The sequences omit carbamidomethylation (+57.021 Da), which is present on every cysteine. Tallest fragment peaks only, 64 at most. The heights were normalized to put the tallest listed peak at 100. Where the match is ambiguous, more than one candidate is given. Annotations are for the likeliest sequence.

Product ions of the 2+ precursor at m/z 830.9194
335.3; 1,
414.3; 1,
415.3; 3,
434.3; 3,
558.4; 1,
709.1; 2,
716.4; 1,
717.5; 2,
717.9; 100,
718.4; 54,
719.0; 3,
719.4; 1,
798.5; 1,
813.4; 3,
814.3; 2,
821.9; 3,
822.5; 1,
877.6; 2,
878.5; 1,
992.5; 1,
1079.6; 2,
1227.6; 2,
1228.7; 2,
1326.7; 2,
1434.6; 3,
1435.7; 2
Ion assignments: y14²⁺ (717.9), y14 (1434.6), y4 (434.3), prec-H2O²⁺ (821.9), y9 (877.6), b12 (1227.6), y14 iso1 (1435.7), b12 iso1 (1228.7), b13 (1326.7), y3 (335.3), y9 iso1 (878.5)
Assignment: ILPGCQDTGTAIVMGK
Est. probability: 90%
Modifications: only the fixed ones; Monoisotopic mass: 1659.8324 Da; Mass error: -4.9 ppm; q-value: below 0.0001; Species: Prymnesium parvum; Neutral mass: 1659.824 Da

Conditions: Sample: Prymnesium parvum. The enzyme used for digestion was trypsin. How were the spectra acquired? On Orbitrap Fusion, using CID. Fragment masses are of low resolution, good to about 0.5 m/z.